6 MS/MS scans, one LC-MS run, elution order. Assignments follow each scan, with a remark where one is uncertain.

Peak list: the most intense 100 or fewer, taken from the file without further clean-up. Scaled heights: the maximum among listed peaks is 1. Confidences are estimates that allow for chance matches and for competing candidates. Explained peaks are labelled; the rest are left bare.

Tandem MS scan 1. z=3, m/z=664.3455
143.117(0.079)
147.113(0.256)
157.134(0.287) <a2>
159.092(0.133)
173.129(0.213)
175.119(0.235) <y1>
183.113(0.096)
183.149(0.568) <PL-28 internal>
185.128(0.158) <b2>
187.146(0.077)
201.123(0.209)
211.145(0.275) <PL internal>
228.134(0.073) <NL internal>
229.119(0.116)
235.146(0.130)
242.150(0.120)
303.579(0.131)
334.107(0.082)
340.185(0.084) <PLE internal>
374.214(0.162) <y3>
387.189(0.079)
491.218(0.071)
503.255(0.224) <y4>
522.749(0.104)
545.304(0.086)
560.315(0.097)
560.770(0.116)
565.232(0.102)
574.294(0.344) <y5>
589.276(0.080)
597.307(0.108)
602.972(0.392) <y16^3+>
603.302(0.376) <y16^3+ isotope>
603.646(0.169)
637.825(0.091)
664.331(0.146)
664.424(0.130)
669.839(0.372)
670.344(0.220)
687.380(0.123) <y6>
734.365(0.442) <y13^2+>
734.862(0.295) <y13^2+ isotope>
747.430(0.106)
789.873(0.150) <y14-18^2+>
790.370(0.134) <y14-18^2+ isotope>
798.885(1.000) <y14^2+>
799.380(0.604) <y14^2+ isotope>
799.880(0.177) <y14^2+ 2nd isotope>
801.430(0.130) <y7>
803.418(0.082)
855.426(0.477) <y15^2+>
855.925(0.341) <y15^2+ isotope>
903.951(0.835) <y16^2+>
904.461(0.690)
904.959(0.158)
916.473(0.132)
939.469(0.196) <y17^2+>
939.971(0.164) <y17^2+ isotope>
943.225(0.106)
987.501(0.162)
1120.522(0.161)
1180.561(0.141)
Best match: IAPLEEGTLPFNLAEAQR with a sodium ion in place of a proton (+21.982 Da); the site is not settled
Certainty: probable, 90%
Also possible: none found

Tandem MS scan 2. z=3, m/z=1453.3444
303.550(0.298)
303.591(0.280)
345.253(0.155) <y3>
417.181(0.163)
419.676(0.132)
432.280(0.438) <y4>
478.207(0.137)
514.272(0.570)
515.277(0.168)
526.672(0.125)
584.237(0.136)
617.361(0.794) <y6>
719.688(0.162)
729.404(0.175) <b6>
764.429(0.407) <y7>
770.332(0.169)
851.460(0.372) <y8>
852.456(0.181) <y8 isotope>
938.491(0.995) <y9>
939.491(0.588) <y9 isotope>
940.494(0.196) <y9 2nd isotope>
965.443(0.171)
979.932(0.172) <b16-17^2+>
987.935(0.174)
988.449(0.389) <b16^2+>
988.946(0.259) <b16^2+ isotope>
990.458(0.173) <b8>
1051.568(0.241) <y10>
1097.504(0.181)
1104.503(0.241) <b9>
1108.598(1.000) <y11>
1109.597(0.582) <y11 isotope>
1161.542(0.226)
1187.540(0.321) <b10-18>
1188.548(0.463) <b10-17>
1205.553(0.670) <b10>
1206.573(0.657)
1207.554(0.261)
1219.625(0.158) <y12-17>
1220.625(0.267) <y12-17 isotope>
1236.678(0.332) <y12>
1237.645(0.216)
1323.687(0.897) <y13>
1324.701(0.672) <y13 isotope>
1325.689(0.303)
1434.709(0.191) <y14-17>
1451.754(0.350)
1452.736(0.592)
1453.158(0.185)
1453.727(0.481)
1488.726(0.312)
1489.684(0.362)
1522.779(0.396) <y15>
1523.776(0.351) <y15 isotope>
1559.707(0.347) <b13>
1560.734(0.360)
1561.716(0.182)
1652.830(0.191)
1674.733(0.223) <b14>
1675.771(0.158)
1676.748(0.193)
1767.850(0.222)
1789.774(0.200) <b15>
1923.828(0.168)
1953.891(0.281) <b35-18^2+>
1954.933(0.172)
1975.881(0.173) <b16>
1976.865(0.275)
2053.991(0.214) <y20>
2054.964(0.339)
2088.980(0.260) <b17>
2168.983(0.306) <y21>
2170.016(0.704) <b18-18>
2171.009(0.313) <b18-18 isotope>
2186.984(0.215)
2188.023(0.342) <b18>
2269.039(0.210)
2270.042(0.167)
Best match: YLTLTHSC(+71.04)NTPWADN(+0.98)WLVDTGEDEAQSQGLSSFGQSVVK selected as M+2
Certainty: favoured, 75%
Also possible: YLTLTHSC(+71.04)NTPWADNWLVDTGEDEAQSQGLSSFGQSVVK selected as M+3 - outside chance, 15%
Deamidation and a 13C precursor both add about 1 Da.

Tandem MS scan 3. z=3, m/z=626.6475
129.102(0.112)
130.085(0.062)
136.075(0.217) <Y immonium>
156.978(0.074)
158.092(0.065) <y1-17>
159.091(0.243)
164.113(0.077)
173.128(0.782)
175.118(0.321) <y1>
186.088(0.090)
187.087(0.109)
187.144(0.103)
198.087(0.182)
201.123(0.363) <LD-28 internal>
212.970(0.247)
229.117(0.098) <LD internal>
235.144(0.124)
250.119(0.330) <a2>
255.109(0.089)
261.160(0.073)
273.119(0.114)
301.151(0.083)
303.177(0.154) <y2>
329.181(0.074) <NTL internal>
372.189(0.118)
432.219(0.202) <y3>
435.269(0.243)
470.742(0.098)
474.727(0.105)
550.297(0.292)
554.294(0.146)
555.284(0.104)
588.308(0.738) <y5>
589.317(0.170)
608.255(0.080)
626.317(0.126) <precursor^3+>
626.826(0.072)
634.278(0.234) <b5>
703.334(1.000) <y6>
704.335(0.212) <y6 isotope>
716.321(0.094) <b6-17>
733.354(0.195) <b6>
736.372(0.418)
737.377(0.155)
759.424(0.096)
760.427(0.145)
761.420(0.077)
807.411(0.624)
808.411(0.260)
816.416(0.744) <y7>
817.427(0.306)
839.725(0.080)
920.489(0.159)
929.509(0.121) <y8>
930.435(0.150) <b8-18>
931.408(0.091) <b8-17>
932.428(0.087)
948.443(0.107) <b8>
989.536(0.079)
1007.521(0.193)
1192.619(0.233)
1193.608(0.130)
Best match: NYENLVNTLLDGVEQR selected as M+1
Certainty: favoured, 80%
Also possible: NYENLVN(+0.98)TLLDGVEQR - outside chance, 10%
Deamidation and a 13C precursor both add about 1 Da.

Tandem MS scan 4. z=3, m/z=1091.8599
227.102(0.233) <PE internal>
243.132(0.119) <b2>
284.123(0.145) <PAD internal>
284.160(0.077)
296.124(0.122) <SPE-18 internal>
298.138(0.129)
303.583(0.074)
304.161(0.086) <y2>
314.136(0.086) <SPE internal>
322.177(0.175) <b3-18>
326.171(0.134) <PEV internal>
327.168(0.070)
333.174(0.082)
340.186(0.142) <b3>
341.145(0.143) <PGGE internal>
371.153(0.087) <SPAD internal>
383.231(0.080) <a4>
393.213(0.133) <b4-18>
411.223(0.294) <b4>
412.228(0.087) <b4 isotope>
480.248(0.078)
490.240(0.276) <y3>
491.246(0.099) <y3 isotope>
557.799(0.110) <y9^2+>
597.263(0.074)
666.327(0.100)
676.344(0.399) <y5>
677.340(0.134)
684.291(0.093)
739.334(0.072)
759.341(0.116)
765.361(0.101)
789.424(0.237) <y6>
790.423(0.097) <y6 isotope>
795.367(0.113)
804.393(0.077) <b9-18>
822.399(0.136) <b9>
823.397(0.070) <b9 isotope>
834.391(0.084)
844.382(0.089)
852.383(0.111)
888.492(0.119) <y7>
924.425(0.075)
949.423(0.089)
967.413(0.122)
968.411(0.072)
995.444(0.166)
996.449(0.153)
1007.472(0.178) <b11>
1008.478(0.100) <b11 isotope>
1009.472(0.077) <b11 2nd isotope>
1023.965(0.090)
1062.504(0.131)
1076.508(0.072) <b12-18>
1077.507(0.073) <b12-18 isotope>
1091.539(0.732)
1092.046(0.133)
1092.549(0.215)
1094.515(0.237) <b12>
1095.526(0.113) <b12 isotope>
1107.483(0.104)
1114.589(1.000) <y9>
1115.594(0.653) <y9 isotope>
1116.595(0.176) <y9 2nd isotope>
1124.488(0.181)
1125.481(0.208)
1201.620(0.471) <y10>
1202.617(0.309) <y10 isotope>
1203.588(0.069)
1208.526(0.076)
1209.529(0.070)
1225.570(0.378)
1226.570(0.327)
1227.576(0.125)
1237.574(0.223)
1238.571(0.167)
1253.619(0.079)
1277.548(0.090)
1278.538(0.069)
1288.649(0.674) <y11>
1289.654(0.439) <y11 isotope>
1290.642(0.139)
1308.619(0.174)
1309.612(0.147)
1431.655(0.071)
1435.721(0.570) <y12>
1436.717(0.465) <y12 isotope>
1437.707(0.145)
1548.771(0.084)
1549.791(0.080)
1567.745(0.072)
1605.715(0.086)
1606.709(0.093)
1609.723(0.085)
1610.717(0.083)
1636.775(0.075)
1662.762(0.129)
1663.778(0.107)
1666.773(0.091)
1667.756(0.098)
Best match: ELPAPGGEAGQSPADSATSLFSSPEVISVWER selected as M+2
Certainty: secure, 98%
Also possible: none found
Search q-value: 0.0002

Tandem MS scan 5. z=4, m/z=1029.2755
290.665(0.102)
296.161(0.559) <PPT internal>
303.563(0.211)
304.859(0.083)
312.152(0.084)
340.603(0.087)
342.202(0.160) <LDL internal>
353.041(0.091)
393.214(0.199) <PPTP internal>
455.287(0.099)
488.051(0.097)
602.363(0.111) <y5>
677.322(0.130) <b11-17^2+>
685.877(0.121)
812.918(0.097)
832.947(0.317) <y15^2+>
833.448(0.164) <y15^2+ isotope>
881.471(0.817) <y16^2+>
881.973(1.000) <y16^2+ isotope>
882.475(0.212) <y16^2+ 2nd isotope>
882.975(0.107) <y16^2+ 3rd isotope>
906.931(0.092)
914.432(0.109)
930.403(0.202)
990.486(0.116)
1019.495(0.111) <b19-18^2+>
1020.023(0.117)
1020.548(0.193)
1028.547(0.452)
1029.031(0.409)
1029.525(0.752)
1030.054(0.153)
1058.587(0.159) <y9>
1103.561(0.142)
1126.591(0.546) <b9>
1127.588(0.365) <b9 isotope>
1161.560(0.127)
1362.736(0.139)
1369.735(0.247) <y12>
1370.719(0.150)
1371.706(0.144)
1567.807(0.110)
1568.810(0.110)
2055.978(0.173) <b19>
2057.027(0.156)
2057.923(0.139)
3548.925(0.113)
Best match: IVLVDDREWPM(+15.99)GTGGQVDAPPTPPPTPVDLDLDWVLGK selected as M+2
Certainty: uncertain, 60%
Also possible: none found

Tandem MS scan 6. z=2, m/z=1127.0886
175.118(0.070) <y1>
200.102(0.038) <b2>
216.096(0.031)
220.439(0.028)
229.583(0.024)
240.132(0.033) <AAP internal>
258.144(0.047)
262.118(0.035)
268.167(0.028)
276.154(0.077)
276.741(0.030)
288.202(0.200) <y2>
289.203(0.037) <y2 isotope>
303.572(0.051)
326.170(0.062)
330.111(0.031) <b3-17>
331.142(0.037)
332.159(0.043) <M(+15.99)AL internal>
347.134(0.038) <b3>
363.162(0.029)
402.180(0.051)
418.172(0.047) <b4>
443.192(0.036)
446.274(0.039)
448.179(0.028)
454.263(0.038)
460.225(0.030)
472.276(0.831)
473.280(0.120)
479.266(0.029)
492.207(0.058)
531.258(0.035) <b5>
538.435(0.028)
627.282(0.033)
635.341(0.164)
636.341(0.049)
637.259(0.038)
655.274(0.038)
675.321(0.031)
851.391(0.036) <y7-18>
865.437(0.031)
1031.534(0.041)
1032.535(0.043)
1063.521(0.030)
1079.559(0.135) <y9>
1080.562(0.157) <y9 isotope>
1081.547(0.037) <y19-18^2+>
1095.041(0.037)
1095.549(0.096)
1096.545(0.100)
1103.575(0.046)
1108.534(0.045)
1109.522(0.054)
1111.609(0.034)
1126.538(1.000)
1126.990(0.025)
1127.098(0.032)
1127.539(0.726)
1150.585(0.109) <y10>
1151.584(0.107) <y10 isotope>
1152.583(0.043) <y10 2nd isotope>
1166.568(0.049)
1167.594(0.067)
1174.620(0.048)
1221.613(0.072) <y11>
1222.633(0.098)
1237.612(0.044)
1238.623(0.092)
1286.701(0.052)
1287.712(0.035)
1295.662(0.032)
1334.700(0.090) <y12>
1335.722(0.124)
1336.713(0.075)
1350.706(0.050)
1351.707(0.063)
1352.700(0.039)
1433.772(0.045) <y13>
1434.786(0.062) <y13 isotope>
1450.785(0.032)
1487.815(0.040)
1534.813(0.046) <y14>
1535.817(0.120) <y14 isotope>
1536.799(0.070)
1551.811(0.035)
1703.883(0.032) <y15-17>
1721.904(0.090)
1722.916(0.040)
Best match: AQM(+15.99)ALWTVLAAPLFMSTDLR selected as M+2
Certainty: secure, 99%
Also possible: none found
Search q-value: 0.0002

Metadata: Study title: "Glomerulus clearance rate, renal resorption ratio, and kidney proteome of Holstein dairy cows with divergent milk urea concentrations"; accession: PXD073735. The specimen is from Bos taurus. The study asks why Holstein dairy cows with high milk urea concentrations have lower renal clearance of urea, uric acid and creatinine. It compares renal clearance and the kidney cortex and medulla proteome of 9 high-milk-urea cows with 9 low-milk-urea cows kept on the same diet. Recorded for this sample: strain: German Holstein; material: kidney cortex and medulla; medium: total mixed ration, 15% crude protein. Proteins were digested with trypsin. Instrument for these spectra: Q Exactive HF.